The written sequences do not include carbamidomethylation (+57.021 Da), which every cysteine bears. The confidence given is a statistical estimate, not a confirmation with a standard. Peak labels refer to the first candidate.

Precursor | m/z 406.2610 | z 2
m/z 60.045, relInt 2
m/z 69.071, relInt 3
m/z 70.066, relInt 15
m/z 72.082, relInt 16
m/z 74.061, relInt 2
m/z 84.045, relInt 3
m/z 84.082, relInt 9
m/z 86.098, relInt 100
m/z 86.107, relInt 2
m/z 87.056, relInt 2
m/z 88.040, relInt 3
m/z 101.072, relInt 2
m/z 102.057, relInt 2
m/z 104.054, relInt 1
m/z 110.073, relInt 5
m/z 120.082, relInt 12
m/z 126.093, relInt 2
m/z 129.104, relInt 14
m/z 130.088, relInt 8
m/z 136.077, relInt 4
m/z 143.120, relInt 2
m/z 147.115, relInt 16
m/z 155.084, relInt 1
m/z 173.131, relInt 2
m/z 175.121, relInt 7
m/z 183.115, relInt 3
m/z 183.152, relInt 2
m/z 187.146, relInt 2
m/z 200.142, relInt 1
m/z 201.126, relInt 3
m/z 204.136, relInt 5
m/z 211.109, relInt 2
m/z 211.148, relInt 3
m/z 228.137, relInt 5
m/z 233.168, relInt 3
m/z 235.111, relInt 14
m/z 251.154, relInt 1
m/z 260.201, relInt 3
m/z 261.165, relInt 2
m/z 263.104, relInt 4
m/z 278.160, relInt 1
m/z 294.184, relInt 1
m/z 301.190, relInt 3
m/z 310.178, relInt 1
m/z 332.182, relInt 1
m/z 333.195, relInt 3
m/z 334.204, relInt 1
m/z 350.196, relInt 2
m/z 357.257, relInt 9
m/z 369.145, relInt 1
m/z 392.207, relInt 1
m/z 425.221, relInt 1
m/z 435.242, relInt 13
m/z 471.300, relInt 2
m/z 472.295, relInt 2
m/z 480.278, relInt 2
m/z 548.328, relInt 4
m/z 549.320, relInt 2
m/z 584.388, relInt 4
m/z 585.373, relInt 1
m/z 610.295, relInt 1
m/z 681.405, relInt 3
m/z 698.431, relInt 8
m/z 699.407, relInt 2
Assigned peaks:
ion	m/z
y1	147.115
y2	260.201
y3	357.257
y4	471.300
y5	584.388
y6	698.431
b2	228.137
y1-H2O	129.104
y1-NH3	130.088
y6-NH3	681.405
b2-NH3	211.109
a2	200.142
int(PL-CO)	183.152
int(PL)	211.148
imm P	70.066
imm K-NH3	84.082
imm L/I	86.098
imm N	87.056
Peptide matches:
  INLNPLK - firm
Elemental formula: C37H66N10O10 | Calculated mass: 810.4963 Da | Explained intensity: 57% | Backbone bonds with an ion: 6 of 6 | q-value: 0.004 | Protein: Synaptophysin-like protein 1 (SYPL1, Q16563) | Protein positions: 24-30 | Protein's organism: Homo sapiens | Observed mass: 810.507 Da | Cleavage: one end was not made by the enzyme | Order not shown by the fragments: none

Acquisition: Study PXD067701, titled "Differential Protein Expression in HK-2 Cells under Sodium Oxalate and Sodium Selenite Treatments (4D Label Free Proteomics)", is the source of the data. The sample material stems from Homo sapiens. Protein digestion was performed with trypsin. Note that the data were acquired on Q Exactive with HCD fragmentation.